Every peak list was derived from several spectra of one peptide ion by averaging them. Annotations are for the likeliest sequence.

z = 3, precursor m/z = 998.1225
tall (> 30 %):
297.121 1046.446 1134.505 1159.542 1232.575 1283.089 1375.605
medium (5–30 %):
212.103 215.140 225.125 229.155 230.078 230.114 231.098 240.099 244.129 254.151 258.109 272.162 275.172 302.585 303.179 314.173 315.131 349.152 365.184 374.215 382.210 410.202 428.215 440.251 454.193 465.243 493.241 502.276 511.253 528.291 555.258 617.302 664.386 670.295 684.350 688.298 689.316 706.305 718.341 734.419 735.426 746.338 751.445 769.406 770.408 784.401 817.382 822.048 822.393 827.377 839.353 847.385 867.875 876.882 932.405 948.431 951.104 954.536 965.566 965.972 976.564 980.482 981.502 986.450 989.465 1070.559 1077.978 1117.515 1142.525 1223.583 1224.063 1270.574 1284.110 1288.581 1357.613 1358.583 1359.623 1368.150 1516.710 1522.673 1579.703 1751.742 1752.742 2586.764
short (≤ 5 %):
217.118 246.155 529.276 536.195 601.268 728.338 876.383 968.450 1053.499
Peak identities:
  303.179 y(2)+ +QR
  374.215 y(3)+ +A
  502.276 y(4)+ +Q
  617.302 y(5)+ +D
  746.338 y(6)+ +E
  817.382 y(7)+ +A
  932.405 y(8)+ +D
  1046.446 y(9)+ +N
  1159.542 y(10)+ +L
  1288.581 y(11)+ +E
  1375.605 y(12)+ +S
  688.298 y(12)++
  1522.673 y(13)+ +F
  1579.703 y(14)+ +G
  684.350 b(5)+
  728.338 y(6)-H2O+
  1142.525 y(10)-NH3+
  1270.574 y(11)-H2O+
  1357.613 y(12)-H2O+
  1117.515 y(20)-H2O++
  315.131 int(DQA)
  465.243 int(FFIG)
Best hit: FEFFIGGREIGN[Methylthio]GFSELNDAEDQAQR (confident)
Chemical formula: C130H190N36O44S; Theoretical neutral mass: 2991.3457 Da; Explained intensity: 27%; Bond coverage: 14 of 25; From protein: Lysine--tRNA ligase (lysS, P0A8N3); Residues: 414-439; Stretches of unproven order: F1-I5, G6-N12, Q25-R26

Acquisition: The sample comes from Escherichia coli. These are HCD spectra.